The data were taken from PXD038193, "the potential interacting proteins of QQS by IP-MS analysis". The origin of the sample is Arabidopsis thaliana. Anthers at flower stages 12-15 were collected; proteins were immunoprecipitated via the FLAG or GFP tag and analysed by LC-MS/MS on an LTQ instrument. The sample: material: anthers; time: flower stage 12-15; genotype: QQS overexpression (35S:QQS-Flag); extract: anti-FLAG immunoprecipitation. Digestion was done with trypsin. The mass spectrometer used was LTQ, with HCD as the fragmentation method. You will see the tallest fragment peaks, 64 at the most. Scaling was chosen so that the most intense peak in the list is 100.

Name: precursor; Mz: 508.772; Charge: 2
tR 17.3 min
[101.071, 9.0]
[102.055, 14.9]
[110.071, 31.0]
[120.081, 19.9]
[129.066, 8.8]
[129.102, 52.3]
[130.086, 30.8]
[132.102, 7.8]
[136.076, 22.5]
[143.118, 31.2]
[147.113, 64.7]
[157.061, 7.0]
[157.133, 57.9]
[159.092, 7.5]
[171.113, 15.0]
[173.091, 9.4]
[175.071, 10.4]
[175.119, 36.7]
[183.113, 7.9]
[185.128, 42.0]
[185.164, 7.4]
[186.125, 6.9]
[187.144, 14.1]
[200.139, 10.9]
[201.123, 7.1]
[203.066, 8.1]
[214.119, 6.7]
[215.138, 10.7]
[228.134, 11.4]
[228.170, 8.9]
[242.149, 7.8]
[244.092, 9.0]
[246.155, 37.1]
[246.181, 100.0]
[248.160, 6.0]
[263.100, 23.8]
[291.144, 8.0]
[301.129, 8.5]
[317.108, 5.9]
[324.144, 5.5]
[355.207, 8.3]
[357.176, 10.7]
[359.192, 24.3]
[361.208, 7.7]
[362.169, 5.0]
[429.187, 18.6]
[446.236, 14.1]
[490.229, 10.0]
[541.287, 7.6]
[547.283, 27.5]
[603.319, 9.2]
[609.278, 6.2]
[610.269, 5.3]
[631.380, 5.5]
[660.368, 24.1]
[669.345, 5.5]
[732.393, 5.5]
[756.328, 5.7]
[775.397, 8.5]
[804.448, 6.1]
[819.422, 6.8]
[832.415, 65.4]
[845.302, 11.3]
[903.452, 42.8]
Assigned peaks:
y8: 832.415
a2: 157.133
y9: 903.452
b2: 185.128
y1: 175.119
y5: 547.283
y6: 660.368
y4: 446.236
b4: 357.176
internal AGD: 244.092
y7: 775.397
b3: 242.149
Proposed sequence: IAGDLTGVDR [0.99]
Modifications: none
Chemical formula: C42H73N13O16
Matched intensity: 31%
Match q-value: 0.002
Stretches of unproven order: G7-D9